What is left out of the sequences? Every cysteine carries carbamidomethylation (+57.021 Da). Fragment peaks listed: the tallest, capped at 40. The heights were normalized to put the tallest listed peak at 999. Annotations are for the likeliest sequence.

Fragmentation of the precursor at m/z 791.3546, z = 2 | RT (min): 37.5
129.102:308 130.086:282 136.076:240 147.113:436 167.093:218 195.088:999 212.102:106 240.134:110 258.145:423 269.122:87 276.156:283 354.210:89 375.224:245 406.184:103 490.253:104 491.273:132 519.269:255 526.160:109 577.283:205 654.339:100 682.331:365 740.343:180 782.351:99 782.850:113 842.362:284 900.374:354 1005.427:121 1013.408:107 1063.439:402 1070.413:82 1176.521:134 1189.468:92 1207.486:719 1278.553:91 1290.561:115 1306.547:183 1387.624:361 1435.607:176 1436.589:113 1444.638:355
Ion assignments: y1 +K = 147.113; y2 +E = 276.156; y3 +V = 375.224; y4 +D = 490.253; y5 +S = 577.283; y6 +Y = 740.343; y7 +C = 900.374; y8 +Y = 1063.439; y9 +L = 1176.521; y10 +N = 1290.561; y11 +P = 1387.624; y12 +G = 1444.638; b2 +HG = 195.088; b4 +PN = 406.184; b5 +L = 519.269; b6 +Y = 682.331; b7 +C = 842.362; b8 +Y = 1005.427; b10 +SD = 1207.486; b11 +V = 1306.547; b12 +E = 1435.607; y1-H2O = 129.102; y1-NH3 = 130.086; y2-H2O = 258.145; b10-H2O = 1189.468; a2 = 167.093; a5 = 491.273; a6 = 654.339; a11 = 1278.553; p-H2O 2+ = 782.351; p-NH3 2+ = 782.850; PN internal = 212.102; CYSD internal = 526.160; Y immonium = 136.076
Proposed sequence: HGPNLYCYSDVEK
Confidence: 99%
Formula: C69H100N18O23S; Precursor mass error: +1.1 ppm; Protein: Hemopexin (HPX, P02790); Location: 429-441; Neutral mass: 1580.695 Da; Cleavage: one end was not made by the enzyme; Order not shown by the fragments: none

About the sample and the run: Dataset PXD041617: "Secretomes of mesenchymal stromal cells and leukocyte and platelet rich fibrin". Source organism: Homo sapiens. Experimental condition: material: L-PRF conditioned medium; extract: conditioned medium, 3 kDa ultrafiltration. Protein digestion was performed with trypsin. How were the spectra acquired? On LTQ Orbitrap Elite, using HCD.